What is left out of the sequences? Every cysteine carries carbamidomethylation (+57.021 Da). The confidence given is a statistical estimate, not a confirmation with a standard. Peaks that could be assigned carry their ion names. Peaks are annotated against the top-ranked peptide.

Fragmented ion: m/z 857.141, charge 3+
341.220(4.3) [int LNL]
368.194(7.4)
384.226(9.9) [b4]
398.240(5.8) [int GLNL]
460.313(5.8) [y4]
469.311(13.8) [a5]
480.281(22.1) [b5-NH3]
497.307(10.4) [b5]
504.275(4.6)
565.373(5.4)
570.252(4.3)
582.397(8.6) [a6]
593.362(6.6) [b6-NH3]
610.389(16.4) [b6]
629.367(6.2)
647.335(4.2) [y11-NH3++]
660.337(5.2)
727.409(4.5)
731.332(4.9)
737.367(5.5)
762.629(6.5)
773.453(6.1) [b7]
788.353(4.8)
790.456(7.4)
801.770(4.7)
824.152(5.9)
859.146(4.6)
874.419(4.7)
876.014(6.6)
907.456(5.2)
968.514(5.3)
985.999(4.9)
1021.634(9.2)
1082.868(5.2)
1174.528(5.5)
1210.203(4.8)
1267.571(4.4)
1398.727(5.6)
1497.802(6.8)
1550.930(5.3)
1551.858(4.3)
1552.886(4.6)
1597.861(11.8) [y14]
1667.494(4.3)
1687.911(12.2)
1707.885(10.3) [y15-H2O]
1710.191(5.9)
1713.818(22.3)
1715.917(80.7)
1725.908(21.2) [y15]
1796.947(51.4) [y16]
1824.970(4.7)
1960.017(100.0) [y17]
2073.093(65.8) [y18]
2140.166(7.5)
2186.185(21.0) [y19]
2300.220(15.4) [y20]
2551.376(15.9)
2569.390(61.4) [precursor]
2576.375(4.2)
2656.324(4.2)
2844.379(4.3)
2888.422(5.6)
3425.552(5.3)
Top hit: VGLNLLYAQTVSDIEHGWILVTK
Est. probability: 0.90
Calculated monoisotopic mass: 2568.3952 Da | Intensity explained: 58% | Backbone bonds with an ion: 8 of 22 | Source protein: Sorting nexin-17 (Snx17, Q8BVL3) | Protein's organism: Mus musculus | Observed mass: 2568.401 Da | Residues whose order the peaks leave open: V1-L3, T10-I19, L20-K23

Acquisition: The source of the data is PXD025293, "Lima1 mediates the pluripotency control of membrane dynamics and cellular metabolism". The material is from Mus musculus. Recorded for this sample: treatment: proximity-dependent biotinylation of Lima1 interactors; extract: anti-biotin antibody enrichment of biotinylated peptides. For digestion, trypsin was used. The instrument used was timsTOF Pro. Peaks come from MaxQuant's processed lists, in which most multiply charged fragments are given as 1+.